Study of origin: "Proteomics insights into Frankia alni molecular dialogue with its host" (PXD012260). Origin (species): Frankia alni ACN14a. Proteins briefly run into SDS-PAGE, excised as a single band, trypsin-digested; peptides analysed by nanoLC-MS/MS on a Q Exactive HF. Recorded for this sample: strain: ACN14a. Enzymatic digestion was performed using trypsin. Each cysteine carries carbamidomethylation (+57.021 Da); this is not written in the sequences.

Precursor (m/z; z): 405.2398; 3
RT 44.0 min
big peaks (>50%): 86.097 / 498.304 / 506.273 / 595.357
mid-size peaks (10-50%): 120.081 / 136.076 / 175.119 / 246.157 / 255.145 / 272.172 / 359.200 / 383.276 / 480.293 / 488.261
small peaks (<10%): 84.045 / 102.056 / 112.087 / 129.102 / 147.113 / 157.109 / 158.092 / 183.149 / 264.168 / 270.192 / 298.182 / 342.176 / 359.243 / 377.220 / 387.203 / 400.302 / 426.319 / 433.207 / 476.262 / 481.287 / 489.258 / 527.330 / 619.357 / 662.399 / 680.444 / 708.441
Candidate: RILDPLFSPR (prob. 0.99)
Modified residues: none
Formula: C56H92N16O14
Calculated mass: 1212.6979 Da
Share of listed intensity explained: 83%
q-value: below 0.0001
Protein match: Camphor 5-monooxygenase (P450cam) (FRAAL3826, Q0RJ44)
Position in protein: 106-115
Protein's organism: Frankia alni
Observed mass: 1212.698 Da
Fragment ions: 86.097 (imm. L/I), 112.087 (imm. R-NH3), 120.081 (imm. F), 157.109 (y1-H2O), 158.092 (y1-NH3), 175.119 (y1), 255.145 (y2-NH3), 270.192 (b2), 272.172 (y2), 298.182 (b5++), 342.176 (y3-NH3), 359.200 (y3), 383.276 (b3), 480.293 (b4-H2O), 488.261 (y4-H2O), 498.304 (b4), 506.273 (y4), 595.357 (b5), 619.357 (y5), 680.444 (a6), 708.441 (b6)